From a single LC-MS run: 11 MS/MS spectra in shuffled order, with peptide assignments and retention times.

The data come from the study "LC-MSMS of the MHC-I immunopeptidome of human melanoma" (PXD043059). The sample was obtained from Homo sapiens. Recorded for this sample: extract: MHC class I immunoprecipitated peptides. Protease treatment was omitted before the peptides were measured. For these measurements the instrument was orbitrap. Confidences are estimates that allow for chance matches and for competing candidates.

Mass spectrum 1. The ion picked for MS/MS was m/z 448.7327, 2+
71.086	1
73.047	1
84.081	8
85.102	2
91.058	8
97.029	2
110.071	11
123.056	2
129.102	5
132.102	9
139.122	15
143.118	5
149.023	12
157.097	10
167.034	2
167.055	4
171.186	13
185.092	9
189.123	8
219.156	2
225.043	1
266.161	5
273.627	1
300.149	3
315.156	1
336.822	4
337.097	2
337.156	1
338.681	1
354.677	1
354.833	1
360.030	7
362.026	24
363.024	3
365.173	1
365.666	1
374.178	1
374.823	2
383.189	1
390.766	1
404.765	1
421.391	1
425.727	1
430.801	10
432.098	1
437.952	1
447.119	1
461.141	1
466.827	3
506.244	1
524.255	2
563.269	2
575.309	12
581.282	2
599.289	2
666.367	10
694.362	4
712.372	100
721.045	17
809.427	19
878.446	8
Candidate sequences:
  SPHKNGSGL (99%)
Peak identities:
- K-NH3 immonium, 84.081
- H immonium, 110.071
- y1, 132.102
- a2, 157.097
- b2, 185.092
- y2, 189.123
- int(HK), 266.161
- b7^2, 354.677
- b8-H2O^2, 374.178
- b8^2, 383.189
- y6, 575.309
- y7-H2O, 694.362
- y7, 712.372
- y8, 809.427
Eluted at 13.5 min

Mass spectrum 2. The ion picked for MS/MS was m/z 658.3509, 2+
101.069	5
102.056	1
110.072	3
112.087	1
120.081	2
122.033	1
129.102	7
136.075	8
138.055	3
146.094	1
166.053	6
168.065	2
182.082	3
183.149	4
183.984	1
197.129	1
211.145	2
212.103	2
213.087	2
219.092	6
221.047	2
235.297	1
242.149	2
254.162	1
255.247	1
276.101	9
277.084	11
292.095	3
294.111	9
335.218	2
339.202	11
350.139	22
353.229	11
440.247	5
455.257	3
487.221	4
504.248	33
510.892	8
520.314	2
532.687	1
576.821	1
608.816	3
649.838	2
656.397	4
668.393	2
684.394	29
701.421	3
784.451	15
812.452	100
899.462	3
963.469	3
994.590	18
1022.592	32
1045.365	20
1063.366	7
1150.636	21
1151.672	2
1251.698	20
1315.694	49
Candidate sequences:
  VPRPPHQPLQM[Oxidation] (99%)
Peak identities:
- Q immonium, 101.069
- y1-CH4SO, 102.056
- H immonium, 110.072
- R-NH3 immonium, 112.087
- y1, 166.053
- int(PL-CO), 183.149
- b2, 197.129
- int(PL), 211.145
- int(LQ), 242.149
- int(PR), 254.162
- y2-H2O, 276.101
- y2-NH3, 277.084
- y2, 294.111
- b3-H2O, 335.218
- int(QPL), 339.202
- b3, 353.229
- y4-CH4SO, 440.247
- b8^2, 455.257
- y4-NH3, 487.221
- y4, 504.248
- y10-CH4SO^2, 576.821
- y10^2, 608.816
- parent-NH3^2, 649.838
- a6, 656.397
- b6, 684.394
- b7, 812.452
- y8, 963.469
- a9, 994.590
- b9, 1022.592
- parent, 1315.694
Eluted at 42.0 min

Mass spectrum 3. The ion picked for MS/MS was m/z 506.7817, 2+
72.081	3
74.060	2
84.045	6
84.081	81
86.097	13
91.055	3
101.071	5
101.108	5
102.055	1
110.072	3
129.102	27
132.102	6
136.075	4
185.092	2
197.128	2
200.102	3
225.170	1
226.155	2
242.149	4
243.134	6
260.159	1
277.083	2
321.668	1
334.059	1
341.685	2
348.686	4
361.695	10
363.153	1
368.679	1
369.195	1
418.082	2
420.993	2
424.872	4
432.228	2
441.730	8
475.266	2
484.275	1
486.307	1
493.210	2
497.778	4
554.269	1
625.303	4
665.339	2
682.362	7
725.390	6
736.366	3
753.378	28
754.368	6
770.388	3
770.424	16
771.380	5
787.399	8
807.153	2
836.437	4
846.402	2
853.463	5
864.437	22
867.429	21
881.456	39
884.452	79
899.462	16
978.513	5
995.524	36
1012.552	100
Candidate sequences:
  KPNRGEAQL (99%)
Peak identities:
- E-H2O immonium, 84.045
- K-NH3 immonium, 84.081
- L/I immonium, 86.097
- Q immonium, 101.071
- a1, 101.108
- E immonium, 102.055
- y1, 132.102
- b2, 226.155
- y2-H2O, 242.149
- y2-NH3, 243.134
- y2, 260.159
- b6^2, 341.685
- b8-H2O^2, 432.228
- parent-H2O^2, 497.778
- int(PNRGE), 554.269
- int(PNRGEA), 625.303
- b6-NH3, 665.339
- b6, 682.362
- b7-NH3, 736.366
- y7, 787.399
- a8, 853.463
- b8-NH3, 864.437
- y8-NH3, 867.429
- b8, 881.456
- y8, 884.452
- parent, 1012.552
Eluted at 23.7 min

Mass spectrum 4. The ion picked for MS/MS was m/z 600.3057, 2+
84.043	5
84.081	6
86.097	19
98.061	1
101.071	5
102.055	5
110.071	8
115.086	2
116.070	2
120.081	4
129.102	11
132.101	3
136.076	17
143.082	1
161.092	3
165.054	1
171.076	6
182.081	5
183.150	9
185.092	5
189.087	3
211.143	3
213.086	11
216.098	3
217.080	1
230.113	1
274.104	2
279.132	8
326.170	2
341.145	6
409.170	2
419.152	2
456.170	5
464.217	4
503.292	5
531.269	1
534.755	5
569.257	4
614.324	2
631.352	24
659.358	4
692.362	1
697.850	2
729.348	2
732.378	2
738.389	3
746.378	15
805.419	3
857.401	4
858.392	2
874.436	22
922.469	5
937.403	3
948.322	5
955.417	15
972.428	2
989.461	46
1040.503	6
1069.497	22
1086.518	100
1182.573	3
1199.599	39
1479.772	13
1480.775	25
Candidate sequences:
  LPDQDQRSQL (99%)
Peak identities:
- Q-NH3 immonium, 84.043
- L/I immonium, 86.097
- Q immonium, 101.071
- y1, 132.101
- a2, 183.150
- int(PD-CO), 185.092
- b2, 211.143
- int(PD), 213.086
- int(SQ), 216.098
- b3, 326.170
- int(PDQ), 341.145
- int(PDQD), 456.170
- y4, 503.292
- b9^2, 534.755
- b5, 569.257
- y5-NH3, 614.324
- y5, 631.352
- y6-NH3, 729.348
- y6, 746.378
- y7-NH3, 857.401
- y7, 874.436
- y8-NH3, 972.428
- y8, 989.461
- y9-NH3, 1069.497
- y9, 1086.518
- parent, 1199.599
Eluted at 43.7 min

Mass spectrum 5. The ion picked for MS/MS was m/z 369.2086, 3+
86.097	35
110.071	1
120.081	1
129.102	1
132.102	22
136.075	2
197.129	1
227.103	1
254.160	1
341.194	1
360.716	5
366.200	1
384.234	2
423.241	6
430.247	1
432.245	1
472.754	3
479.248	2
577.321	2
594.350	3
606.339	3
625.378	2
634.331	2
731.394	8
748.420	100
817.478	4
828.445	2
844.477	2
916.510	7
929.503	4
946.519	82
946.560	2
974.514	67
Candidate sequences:
  SPRPRPGPEL (99%)
Peak identities:
- L/I immonium, 86.097
- y1, 132.102
- int(PE), 227.103
- int(PR), 254.160
- b3, 341.194
- b7-NH3^2, 366.200
- b8^2, 423.241
- b9-NH3^2, 479.248
- b5-NH3, 577.321
- b5, 594.350
- int(PRPGPE), 634.331
- b7-NH3, 731.394
- b7, 748.420
- b8-NH3, 828.445
- a9, 946.519
- b9, 974.514
Eluted at 38.9 min

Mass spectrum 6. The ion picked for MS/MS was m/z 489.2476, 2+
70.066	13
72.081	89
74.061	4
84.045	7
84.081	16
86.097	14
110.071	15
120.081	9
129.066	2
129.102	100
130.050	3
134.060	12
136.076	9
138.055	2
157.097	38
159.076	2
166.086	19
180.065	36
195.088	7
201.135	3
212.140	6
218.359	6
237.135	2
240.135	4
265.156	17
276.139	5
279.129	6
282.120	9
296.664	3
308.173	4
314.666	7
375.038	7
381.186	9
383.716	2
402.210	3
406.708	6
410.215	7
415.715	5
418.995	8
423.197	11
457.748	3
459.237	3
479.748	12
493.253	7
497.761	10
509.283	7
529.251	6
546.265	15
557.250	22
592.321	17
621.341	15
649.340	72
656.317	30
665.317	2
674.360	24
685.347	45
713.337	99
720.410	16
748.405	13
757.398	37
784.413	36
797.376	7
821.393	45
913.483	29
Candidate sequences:
  GVM[Oxidation]KSGHVF (99%)
Peak identities:
- V immonium, 72.081
- K-NH3 immonium, 84.081
- H immonium, 110.071
- F immonium, 120.081
- a2, 129.102
- b2, 157.097
- y1, 166.086
- int(GH), 195.088
- int(HV), 237.135
- b3-CH4SO, 240.135
- y2, 265.156
- a3, 276.139
- int(SGH), 282.120
- int(SGHV), 381.186
- y3, 402.210
- b8^2, 406.708
- int(KSGH), 410.215
- y4, 459.237
- y5, 546.265
- b7-CH4SO, 649.340
- y6, 674.360
- a7, 685.347
- b7, 713.337
- b8-CH4SO, 748.405
- y7-CH4SO, 757.398
- y7, 821.393
Eluted at 33.3 min

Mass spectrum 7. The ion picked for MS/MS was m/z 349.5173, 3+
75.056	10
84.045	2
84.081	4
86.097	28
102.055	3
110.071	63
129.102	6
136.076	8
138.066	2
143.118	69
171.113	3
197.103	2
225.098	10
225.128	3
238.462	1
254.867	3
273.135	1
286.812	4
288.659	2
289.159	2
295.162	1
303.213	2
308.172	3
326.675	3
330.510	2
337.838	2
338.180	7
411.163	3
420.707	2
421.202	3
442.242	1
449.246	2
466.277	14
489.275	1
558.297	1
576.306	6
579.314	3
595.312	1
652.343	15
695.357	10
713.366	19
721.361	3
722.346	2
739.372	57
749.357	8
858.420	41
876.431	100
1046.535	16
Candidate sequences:
  GIHSGEKRY (99%)
Peak identities:
- E-H2O immonium, 84.045
- K-NH3 immonium, 84.081
- L/I immonium, 86.097
- E immonium, 102.055
- H immonium, 110.071
- Y immonium, 136.076
- a2, 143.118
- b2, 171.113
- int(HS-CO), 197.103
- int(HS), 225.098
- y3-NH3^2, 225.128
- y4-H2O^2, 289.159
- b3, 308.172
- y5^2, 326.675
- y8^3, 330.510
- y2, 338.180
- int(HSGE), 411.163
- y3-NH3, 449.246
- y3, 466.277
- y5, 652.343
- y6-H2O, 721.361
- y6-NH3, 722.346
- y6, 739.372
- y7-H2O, 858.420
- y7, 876.431
- parent, 1046.535
Eluted at 15.9 min

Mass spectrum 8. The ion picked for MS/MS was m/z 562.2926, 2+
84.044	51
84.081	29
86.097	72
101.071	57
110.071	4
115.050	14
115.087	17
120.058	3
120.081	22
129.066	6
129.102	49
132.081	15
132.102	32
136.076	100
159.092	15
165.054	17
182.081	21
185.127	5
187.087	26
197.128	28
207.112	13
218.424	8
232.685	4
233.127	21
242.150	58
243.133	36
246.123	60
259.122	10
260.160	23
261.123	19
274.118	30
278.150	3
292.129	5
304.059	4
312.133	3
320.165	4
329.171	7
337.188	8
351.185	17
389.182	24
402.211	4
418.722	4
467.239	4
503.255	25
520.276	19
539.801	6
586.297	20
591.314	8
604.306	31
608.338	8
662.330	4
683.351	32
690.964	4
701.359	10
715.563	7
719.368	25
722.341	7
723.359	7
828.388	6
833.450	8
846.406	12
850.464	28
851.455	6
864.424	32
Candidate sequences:
  SWKTTPYQI (99%)
Peak identities:
- Q-NH3 immonium, 84.044
- K-NH3 immonium, 84.081
- L/I immonium, 86.097
- Q immonium, 101.071
- y1, 132.102
- Y immonium, 136.076
- W immonium, 159.092
- int(PY-CO), 233.127
- y2-H2O, 242.150
- y2-NH3, 243.133
- a2, 246.123
- y2, 260.160
- int(PY), 261.123
- b2, 274.118
- int(YQ), 292.129
- b6^2, 351.185
- int(PYQ), 389.182
- b3, 402.211
- b4, 503.255
- y4, 520.276
- b5-H2O, 586.297
- b5, 604.306
- b6-H2O, 683.351
- b6, 701.359
- b7-H2O, 846.406
- y7, 850.464
- b7, 864.424
Eluted at 68.0 min

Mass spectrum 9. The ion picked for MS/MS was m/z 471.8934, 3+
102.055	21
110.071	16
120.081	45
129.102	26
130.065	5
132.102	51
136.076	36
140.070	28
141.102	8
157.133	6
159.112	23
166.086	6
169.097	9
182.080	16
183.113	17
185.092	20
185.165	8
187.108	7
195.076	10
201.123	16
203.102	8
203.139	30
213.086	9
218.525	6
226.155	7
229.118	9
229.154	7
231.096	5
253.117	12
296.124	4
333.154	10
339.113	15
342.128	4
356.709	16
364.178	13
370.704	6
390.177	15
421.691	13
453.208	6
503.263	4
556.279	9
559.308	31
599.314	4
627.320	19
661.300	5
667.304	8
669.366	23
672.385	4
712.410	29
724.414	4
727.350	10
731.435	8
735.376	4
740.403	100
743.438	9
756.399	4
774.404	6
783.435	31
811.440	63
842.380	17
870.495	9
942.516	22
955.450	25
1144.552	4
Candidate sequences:
  ETEVLDSHIHAY (99%)
Peak identities:
- a1, 102.055
- H immonium, 110.071
- Y immonium, 136.076
- y1, 182.080
- a2, 203.102
- b2-H2O, 213.086
- b2, 231.096
- y2, 253.117
- b3-H2O, 342.128
- y6^2, 364.178
- y3, 390.177
- y7^2, 421.691
- int(LDSH), 453.208
- y4, 503.263
- y6, 727.350
- y7, 842.380
- y8, 955.450
Eluted at 58.1 min

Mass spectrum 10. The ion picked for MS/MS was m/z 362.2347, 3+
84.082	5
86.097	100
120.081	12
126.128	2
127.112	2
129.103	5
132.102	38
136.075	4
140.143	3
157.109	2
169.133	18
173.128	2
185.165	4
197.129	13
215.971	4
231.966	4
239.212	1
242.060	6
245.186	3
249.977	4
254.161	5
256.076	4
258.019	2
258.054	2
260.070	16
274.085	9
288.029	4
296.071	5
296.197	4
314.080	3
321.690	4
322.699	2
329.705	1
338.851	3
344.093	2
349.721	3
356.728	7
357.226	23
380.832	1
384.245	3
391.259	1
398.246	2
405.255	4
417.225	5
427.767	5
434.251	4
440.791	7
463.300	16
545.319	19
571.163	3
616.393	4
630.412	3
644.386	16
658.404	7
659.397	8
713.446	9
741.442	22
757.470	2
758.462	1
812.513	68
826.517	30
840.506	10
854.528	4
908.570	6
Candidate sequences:
  RPYKPVVLL (99%)
Peak identities:
- K-NH3 immonium, 84.082
- L/I immonium, 86.097
- y1, 132.102
- Y immonium, 136.075
- y2, 245.186
- b2, 254.161
- int(PVV), 296.197
- b5^2, 321.690
- b3, 417.225
- b4, 545.319
- a6, 713.446
- b6, 741.442
- a7, 812.513
- b7, 840.506
Eluted at 67.0 min

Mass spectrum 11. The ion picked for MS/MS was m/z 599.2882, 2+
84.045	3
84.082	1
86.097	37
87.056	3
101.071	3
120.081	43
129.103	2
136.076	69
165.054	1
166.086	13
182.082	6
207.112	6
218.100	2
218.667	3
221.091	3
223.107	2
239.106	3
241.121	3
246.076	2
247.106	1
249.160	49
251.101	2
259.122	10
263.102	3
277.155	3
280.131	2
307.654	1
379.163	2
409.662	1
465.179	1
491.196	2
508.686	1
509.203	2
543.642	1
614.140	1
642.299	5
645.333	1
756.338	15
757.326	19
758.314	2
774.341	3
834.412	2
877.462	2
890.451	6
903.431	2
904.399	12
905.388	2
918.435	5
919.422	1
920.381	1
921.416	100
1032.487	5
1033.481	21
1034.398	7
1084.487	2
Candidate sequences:
  LYPRDSWNF (99%)
Peak identities:
- L/I immonium, 86.097
- N immonium, 87.056
- F immonium, 120.081
- Y immonium, 136.076
- y1, 166.086
- a2, 249.160
- y2-NH3, 263.102
- b2, 277.155
- y2, 280.131
- int(PRDSW), 642.299
- b5, 645.333
- int(PRDSWN), 756.338
- a7, 890.451
- y7-NH3, 904.399
- b7, 918.435
- y7, 921.416
- b8, 1032.487
- y8, 1084.487
Eluted at 79.4 min